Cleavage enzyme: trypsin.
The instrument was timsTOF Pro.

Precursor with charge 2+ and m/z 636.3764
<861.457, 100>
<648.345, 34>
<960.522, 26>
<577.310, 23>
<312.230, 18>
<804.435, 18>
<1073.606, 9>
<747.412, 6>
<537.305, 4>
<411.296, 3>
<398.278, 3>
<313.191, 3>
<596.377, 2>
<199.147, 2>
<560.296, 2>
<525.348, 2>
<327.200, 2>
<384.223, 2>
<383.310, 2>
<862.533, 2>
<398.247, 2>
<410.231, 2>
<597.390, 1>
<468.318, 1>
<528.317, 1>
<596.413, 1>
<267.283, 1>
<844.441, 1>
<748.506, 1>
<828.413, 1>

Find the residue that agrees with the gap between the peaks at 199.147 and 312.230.
Measured gap 113.083 versus residue mass 113.084: a match to leucine or isoleucine (L/I).

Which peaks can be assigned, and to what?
{"y5": 577.31, "y6": 648.35, "y7": 747.41, "y8": 804.44, "y9": 861.46, "y10": 960.52, "y11": 1073.61, "y11++": 537.31, "b2": 199.15, "b3": 312.23, "b4": 411.30, "b5": 468.32, "b6": 525.35, "y9-NH3": 844.44, "int. LVGG": 327.20}

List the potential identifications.
- VVLVGGVAPASFR (high)

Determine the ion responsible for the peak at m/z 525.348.
m/z 525.348: b6, the first 6 residues (VVLVGG), charge 1+.

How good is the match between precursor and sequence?
Theoretical m/z = 636.3772, thus error = -1.2 ppm.

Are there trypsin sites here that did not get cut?
No missed cleavages.

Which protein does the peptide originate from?
Fermitin family homolog 3 (FERMT3, Q32LP0), residues 167 to 179.